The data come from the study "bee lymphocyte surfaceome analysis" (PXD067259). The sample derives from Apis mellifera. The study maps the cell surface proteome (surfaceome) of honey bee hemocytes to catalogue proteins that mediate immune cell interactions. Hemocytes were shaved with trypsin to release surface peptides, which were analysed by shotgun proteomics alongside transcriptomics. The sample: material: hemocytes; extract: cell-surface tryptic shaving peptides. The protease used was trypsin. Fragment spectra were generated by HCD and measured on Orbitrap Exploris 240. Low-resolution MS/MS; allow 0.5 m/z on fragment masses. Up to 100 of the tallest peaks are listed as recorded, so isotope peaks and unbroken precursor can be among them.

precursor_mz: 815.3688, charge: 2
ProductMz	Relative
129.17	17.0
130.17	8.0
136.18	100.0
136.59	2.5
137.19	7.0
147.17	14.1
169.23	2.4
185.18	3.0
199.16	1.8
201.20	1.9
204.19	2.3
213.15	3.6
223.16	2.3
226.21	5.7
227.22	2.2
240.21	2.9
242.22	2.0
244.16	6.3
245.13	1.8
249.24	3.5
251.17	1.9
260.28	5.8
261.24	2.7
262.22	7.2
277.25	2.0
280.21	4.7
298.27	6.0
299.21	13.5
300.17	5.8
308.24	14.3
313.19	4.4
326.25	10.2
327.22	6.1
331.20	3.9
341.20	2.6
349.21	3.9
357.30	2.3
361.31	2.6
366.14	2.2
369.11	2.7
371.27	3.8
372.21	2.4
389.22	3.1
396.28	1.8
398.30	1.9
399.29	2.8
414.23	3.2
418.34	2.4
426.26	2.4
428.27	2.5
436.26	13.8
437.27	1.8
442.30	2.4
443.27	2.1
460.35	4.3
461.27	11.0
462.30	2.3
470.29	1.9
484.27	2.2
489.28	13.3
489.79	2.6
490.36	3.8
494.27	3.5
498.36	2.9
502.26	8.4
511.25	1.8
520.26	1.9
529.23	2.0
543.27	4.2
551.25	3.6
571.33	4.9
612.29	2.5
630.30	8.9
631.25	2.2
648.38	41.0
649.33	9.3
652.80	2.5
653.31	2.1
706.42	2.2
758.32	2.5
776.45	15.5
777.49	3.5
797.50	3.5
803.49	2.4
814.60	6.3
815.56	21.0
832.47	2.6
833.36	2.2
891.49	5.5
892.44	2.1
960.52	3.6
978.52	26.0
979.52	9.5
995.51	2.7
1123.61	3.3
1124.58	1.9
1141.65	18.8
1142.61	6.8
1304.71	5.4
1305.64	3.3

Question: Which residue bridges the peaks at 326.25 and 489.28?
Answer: The residue mass of tyrosine (Y) is 163.06, which matches the gap of 163.03.

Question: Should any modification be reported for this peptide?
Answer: Reportable modification: yes; cyclisation to pyroglutamate on the N-terminus.

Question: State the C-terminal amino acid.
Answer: The residue is lysine (K).

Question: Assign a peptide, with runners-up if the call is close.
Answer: (-17.03)-QTIYYSDKPDSSDK
Probability correct: 0.99
Next best: none found

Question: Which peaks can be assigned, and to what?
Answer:
  129.17 y1-H2O
  136.18 imm Y
  147.17 y1
  185.18 a2
  213.15 b2
  244.16 y2-H2O
  262.22 y2
  298.27 a3
  308.24 b3-H2O
  326.25 b3
  331.20 y3-H2O
  349.21 y3
  418.34 y4-H2O
  436.26 y4
  437.27 y4 13C
  461.27 a4
  489.28 b4
  489.79 y9++
  551.25 y5
  571.33 y10++
  630.30 y6-H2O
  648.38 y6
  649.33 y6 13C
  776.45 y7
  777.49 y7 13C
  891.49 y8
  892.44 y8 13C
  960.52 y9-H2O
  978.52 y9
  979.52 y9 13C
  1123.61 y10-H2O
  1141.65 y10
  1142.61 y10 13C
  1304.71 y11
  1305.64 y11 13C

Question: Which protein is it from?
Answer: Class E basic helix-loop-helix protein 22 (552277, A0A7M7GXC3), residues 307 to 320.